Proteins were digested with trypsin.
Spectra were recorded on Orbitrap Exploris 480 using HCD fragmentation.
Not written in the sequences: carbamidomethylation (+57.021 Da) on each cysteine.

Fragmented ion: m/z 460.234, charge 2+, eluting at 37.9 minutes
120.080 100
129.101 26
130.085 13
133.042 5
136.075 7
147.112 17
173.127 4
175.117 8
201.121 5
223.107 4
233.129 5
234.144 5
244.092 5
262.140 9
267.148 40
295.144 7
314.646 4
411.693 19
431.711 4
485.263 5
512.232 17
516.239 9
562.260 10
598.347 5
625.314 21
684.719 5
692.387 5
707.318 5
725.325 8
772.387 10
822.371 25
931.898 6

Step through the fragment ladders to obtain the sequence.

The precursor appears at m/z 460.234 with charge 2+; its neutral mass is 918.453 Da.

We read the y series from the C-terminus, starting from water plus a proton (19.018):
y1 147.112: +128.094 = K
y2 262.140: +115.028 = D
y4 512.232: +250.092 = perhaps S + Y (order unknown)
y5 625.314: +113.082 = L/I
y6 772.387: +147.073 = F
Subtracting the last y ion from MH+: 147.07 = F

Partial sequence: FFL[gap 250.092]DK. L = Leu or Ile.

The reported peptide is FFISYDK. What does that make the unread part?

SY accounts for the 250.092 gap (calc. 250.095).
Total: 918.449 Da calculated, 918.453 Da from the precursor.

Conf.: 90%
Assigned peaks:
  120.080 immonium F
  267.148 a2
  129.101 y1-18
  625.314 y5
  512.232 y4
  147.112 y1
  130.085 y1-17
  772.387 y6
  262.140 y2
  136.075 immonium Y
  295.144 b2
  201.121 internal-IS
  173.127 internal-IS-28